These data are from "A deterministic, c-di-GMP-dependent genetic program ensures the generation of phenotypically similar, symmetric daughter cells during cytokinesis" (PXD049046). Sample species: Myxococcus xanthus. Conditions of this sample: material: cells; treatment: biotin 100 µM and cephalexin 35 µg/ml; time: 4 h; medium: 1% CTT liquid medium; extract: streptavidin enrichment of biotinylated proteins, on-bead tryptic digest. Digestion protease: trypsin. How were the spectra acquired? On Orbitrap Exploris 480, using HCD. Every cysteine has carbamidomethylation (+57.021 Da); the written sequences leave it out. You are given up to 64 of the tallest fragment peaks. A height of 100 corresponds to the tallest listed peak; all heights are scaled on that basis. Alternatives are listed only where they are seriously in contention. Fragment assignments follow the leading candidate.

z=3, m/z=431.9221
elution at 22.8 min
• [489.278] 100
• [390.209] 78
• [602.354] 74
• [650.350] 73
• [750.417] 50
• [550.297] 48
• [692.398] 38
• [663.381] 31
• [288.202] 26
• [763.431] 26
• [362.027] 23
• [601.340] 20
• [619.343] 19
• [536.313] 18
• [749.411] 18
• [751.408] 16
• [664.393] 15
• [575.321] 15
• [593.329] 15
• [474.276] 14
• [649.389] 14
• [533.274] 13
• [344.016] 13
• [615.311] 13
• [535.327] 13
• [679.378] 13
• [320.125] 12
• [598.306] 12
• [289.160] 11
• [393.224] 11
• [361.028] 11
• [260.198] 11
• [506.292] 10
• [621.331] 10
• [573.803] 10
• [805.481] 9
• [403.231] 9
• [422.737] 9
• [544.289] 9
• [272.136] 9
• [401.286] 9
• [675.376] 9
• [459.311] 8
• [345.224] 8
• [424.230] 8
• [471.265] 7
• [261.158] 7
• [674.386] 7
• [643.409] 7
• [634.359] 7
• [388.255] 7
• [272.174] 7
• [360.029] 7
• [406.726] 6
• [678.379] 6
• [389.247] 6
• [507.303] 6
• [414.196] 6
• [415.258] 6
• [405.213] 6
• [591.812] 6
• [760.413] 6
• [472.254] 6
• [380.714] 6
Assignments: 289.160 (y2 +NR), 390.209 (y3 +T), 489.278 (y4 +V), 506.292 (b4), 593.329 (b5 +S), 692.398 (b6 +V), 805.481 (b7 +L), 272.136 (y2-NH3), 471.265 (y4-H2O), 472.254 (y4-NH3), 575.321 (b5-H2O), 674.386 (b6-H2O), 675.376 (b6-NH3)
Putative IDs:
* KYTLSVLVTNR (firm)
Mods: none | Chemical formula: C58H100N16O17 | Calculated monoisotopic mass: 1292.7452 Da | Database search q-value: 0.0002 | Precursor neutral mass: 1292.744 Da